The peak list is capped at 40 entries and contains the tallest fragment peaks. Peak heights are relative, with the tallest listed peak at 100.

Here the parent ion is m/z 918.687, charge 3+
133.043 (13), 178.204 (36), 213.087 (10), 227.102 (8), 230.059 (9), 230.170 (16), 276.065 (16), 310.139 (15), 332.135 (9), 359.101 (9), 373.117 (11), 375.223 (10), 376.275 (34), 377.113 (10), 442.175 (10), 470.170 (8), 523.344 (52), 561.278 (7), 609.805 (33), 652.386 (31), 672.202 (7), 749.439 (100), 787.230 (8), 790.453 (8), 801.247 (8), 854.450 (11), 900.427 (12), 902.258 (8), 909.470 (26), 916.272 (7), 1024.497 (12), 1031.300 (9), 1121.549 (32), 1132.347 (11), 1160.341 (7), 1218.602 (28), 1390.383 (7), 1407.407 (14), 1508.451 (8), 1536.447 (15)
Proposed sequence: C(cam)DTEDDC(cam)GDHSDEPPDC(cam)PEFK(tmt), firm, 99%
Modifications: carbamidomethylation on C1, carbamidomethylation on C7, carbamidomethylation on C17 and a TMT 6/10/11-plex tag on K21
Molecular formula: C107[13C]4H161N28[15N]O47S3
Calculated monoisotopic mass: 2753.0366 Da
Backbone bonds with an ion: 11 of 20
Protein match: Prolow-density lipoprotein receptor-related protein 1 (Lrp1, Q91ZX7)
Residues: 3354-3374
Species: Mus musculus
Order not shown by the fragments: C1-D2, E4-D12
Fragment assignments: y_4 749.439, y_2 523.344, y_1 376.275, y_8^2 609.805, y_7 1121.549, y_3 652.386, y_8 1218.602, y_5 909.470, tag ion 230.170, b_2 276.065, b_13 1536.447, int PPD 310.139, b_12 1407.407, a_1 133.043, y_6 1024.497, int PDC(cam) 373.117, b_3 377.113, y_4^2 375.223, int PD 213.087, b_3-H2O 359.101, a_13 1508.451, int EP 227.102, int PPDC(cam) 470.170, y_7^2 561.278

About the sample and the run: This sample is of Mus musculus origin. Sample details: run type: fraction series; material: liver; genotype: Hlcs floxed; time: 24 h fasted; tmt mix: eGFP-injected control and iCre-injected Hlcs liver knockout; fraction: 20. For digestion, trypsin was used. Run on Orbitrap Fusion Lumos, fragmented with HCD.